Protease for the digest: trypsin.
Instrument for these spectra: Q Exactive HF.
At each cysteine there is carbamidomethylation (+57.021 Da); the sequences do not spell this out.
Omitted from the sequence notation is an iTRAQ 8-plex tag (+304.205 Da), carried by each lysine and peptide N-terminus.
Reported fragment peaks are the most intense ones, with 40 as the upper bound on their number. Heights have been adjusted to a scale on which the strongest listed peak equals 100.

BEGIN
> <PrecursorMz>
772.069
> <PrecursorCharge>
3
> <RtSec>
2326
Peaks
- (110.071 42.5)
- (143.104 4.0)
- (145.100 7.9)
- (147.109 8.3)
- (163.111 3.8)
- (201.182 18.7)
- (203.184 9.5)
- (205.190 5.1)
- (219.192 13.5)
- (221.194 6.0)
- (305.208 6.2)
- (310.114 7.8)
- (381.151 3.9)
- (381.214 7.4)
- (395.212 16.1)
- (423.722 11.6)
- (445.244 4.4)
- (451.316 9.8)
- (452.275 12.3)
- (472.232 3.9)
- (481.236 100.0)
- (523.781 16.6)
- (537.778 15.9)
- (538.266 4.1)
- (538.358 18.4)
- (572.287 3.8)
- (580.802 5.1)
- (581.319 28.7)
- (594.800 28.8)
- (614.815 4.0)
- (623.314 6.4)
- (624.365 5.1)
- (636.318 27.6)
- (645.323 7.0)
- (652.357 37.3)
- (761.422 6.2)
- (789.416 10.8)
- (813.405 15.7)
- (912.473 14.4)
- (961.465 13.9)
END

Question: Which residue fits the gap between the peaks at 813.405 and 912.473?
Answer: The interval measures 99.068 and matches valine (V), residue mass 99.068.

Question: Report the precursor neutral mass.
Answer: With 1.00728 as the proton mass, (m/z − 1.00728) × 3 = 2313.185 Da.

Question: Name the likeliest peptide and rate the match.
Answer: FEAHGDINTIVCN(+0.98)SK (firm, 99%)

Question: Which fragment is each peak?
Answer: 451.316 = y1 +K, 813.405 = y4 +CN(+0.98)S, 912.473 = y5 +V, 452.275 = b1 +F, 581.319 = b2 +E, 652.357 = b3 +A, 789.416 = b4 +H, 395.212 = b4++, 423.722 = b5++ +G, 961.465 = b6 +D, 481.236 = b6++, 537.778 = b7++ +I, 594.800 = b8++ +N, 645.323 = b9++ +T, 472.232 = b6-H2O++, 636.318 = b9-H2O++, 624.365 = a3, 761.422 = a4, 310.114 = int. HGD, 381.151 = int. AHGD, 110.071 = imm(H)

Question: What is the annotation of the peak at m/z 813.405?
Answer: m/z 813.405, ion y4, the last 4 residues (CNSK), charge 1+.

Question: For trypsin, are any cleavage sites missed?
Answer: Zero.

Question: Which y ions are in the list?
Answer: y1, y4 and y5.